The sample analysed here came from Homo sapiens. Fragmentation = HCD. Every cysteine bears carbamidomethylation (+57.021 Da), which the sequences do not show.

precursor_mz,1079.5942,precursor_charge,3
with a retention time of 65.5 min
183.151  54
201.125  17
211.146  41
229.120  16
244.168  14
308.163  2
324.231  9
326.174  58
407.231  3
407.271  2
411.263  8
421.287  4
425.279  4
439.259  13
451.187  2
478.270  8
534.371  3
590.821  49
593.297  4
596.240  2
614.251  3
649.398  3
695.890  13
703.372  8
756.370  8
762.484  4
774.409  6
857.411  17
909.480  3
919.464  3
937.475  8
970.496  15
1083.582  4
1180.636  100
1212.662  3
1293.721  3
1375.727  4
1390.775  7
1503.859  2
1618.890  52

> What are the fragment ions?
1180.636 = y10; 326.174 = int DLP; 183.151 = int LP-CO; 1618.890 = y14; 590.821 = y10²⁺; 211.146 = int LP; 857.411 = y7; 201.125 = a2; 229.120 = b2; 970.496 = y8; 244.168 = y2; 439.259 = int DLPI; 695.890 = y12²⁺; 324.231 = int LPI; 756.370 = y6; 478.270 = y4; 703.372 = int PLITYD; 1390.775 = y12; 593.297 = y5; 1083.582 = y9; 421.287 = int LPIP; 425.279 = int PLIT; 407.231 = y3; 1293.721 = y11; 534.371 = int PIPLI; 451.187 = int TYDA; 1503.859 = y13

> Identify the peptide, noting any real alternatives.
DINIITGALKLYFRDLPIPLITYDAYPK (prob. 90%)

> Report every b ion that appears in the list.
b2.

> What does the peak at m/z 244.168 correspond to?
The peak at m/z 244.168 is the ion y2, which here means the last 2 residues (PK), charge 1+.

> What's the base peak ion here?
The peak at m/z 1180.636 belongs to y10, i.e. the last 10 residues (PLITYDAYPK), charge 1+.